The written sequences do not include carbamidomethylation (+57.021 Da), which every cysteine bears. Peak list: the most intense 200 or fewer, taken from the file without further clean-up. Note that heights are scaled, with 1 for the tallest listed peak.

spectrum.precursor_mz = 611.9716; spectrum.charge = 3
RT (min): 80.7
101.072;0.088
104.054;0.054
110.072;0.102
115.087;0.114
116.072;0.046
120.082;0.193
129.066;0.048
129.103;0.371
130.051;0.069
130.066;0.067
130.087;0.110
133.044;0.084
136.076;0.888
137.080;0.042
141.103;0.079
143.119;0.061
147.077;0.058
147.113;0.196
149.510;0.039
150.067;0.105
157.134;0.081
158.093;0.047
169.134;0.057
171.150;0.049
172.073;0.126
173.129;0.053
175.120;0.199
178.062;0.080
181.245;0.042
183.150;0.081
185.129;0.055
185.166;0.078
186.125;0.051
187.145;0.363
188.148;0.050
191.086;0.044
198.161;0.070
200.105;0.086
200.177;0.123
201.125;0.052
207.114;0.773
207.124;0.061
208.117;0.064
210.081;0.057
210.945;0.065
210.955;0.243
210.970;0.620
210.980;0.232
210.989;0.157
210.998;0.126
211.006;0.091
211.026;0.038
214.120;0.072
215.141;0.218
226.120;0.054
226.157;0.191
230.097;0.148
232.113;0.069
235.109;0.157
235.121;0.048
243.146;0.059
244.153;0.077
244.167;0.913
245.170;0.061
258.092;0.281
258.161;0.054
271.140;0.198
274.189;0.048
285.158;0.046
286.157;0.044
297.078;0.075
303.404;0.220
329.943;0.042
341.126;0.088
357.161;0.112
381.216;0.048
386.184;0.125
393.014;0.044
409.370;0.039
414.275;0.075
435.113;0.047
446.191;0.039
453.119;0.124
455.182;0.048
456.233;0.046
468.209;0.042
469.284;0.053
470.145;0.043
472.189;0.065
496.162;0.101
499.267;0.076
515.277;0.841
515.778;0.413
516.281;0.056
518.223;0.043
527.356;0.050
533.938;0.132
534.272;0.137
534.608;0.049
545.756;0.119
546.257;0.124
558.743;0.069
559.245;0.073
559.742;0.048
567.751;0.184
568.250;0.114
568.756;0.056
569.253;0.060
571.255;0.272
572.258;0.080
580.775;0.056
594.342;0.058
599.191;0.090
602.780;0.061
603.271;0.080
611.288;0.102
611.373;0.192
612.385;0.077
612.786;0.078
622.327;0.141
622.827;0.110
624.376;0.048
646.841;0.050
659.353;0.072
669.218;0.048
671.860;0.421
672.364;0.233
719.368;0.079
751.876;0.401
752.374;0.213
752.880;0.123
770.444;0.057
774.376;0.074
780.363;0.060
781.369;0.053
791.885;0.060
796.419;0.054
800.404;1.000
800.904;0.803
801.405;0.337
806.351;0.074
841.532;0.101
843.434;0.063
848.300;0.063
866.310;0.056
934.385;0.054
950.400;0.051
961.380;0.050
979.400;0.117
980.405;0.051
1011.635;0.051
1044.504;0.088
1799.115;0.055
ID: AYPCVVDVRDEQQVR - near certain
Modifications: only the fixed ones; Mass error: +4.9 ppm; Matched intensity: 42%; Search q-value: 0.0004; Protein: Hydroxysteroid dehydrogenase-like protein 2 (Hsdl2, Q9VB10); Position in protein: 67-81; Species: Drosophila melanogaster; Measured neutral mass: 1832.893 Da; Order not shown by the fragments: A1-Y2, V6-D7, V8-R9, E11-Q13
Explained peaks:
* 800.40 = y13^2
* 136.08 = immonium Y
* 515.28 = y8^2
* 800.90 = y13^2 isotope
* 207.11 = a2
* 671.86 = y11^2
* 515.78 = y8^2 isotope
* 751.88 = y12^2
* 801.41 = y13^2 2nd isotope
* 571.26 = int. PCVVD
* 672.36 = y11^2 isotope
* 752.37 = y12^2 isotope
* 175.12 = y1
* 235.11 = b2
* 622.33 = y10^2
* 534.27 = y13^3 isotope
* 533.94 = y13^3
* 752.88 = y12^2 2nd isotope
* 357.16 = int. PCV
* 622.83 = y10^2 isotope
* 101.07 = immonium Q
* 133.04 = immonium C(cam)
* 572.26 = int. PCVVD isotope
* 774.38 = y6
* 659.35 = y5
* 208.12 = a2 isotope
* 791.89 = y13-NH3^2
* 516.28 = y8^2 2nd isotope
* 534.61 = y13^3 2nd isotope
* 274.19 = y2
* 158.09 = y1-NH3
* 456.23 = int. PCVV
* 137.08 = immonium Y isotope

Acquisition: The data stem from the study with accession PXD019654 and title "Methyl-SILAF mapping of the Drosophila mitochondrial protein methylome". The analysed material came from Drosophila melanogaster. The digesting enzyme was trypsin. Fragmentation = HCD.